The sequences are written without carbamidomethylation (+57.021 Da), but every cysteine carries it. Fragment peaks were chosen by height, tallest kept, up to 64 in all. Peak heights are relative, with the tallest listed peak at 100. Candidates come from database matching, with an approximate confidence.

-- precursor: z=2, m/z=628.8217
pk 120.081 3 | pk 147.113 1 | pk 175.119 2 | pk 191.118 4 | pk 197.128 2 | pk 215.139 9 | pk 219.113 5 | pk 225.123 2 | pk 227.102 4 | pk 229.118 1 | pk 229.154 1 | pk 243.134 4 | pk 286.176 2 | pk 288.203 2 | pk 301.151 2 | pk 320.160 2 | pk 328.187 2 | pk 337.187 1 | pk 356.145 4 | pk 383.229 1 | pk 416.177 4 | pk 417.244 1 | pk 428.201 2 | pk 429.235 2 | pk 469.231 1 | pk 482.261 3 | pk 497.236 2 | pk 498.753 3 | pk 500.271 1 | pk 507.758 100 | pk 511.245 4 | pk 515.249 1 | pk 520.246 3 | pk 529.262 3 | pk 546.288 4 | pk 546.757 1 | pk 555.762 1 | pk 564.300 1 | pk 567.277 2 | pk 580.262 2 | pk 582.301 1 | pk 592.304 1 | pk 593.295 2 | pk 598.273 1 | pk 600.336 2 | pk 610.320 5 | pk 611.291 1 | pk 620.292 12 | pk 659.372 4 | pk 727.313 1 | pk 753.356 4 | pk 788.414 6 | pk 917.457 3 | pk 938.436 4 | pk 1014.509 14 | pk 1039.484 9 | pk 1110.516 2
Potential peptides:
- ELPEEIEELR (0.99)
Modified residues: none
Explained intensity: 65%
Fragment assignments: [(175.12, "y1"), (215.14, "a2"), (225.12, "b2-H2O"), (227.10, "int PE"), (243.13, "b2"), (288.20, "y2"), (356.15, "int PEE"), (417.24, "y3"), (469.23, "b4"), (498.75, "y8-H2O++"), (507.76, "y8++"), (529.26, "y4-NH3"), (546.29, "y4"), (564.30, "y9++"), (580.26, "b5-H2O"), (598.27, "b5"), (659.37, "y5"), (727.31, "int PEEIEE"), (788.41, "y6"), (917.46, "y7"), (1014.51, "y8")]

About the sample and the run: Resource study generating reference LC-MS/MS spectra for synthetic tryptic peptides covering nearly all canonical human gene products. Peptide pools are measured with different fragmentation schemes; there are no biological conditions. Experimental condition: run type: standard. Tandem mass spectra were obtained by HCD. Material: synthetic peptides.